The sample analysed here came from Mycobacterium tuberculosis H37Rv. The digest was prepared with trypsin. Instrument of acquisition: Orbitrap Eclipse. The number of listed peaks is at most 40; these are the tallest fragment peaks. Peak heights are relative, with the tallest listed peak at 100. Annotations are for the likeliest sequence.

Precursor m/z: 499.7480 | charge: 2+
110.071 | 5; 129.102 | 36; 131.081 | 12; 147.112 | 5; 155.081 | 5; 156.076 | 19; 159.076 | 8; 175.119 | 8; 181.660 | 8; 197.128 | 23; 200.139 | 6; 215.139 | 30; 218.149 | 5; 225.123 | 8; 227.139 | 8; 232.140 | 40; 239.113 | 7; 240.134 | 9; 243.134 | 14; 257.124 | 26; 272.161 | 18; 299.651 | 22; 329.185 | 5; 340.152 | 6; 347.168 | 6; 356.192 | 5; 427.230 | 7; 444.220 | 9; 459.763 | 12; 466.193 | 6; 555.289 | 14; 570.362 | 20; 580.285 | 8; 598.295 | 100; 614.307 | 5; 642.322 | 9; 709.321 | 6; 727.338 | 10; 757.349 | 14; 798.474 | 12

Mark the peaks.
175.12 [y1 +R] | 232.14 [y2 +G] | 347.17 [y3 +N(deam)] | 444.22 [y4 +P] | 598.30 [y6 +PG] | 299.65 [y6²⁺] | 727.34 [y7 +E] | 159.08 [b2 +SA] | 272.16 [b3 +L] | 709.32 [y7-H2O] | 131.08 [a2] | 155.08 [int. PG] | 215.14 [int. LE-CO] | 225.12 [int. LE-H2O] | 243.13 [int. LE]

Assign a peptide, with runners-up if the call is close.
SALEPGPN(deam)GR (confidence 99%)

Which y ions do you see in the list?
y1, y2, y3, y4, y6 and y7.

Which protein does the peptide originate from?
DUF5593 domain-containing protein (A4S10_03817, A0A045KE21), residues 187 to 196 (not unique: other genes encoding it, 4).

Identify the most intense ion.
The ion at m/z 598.295 is y6, corresponding to the last 6 residues (PGPNGR), charge 1+.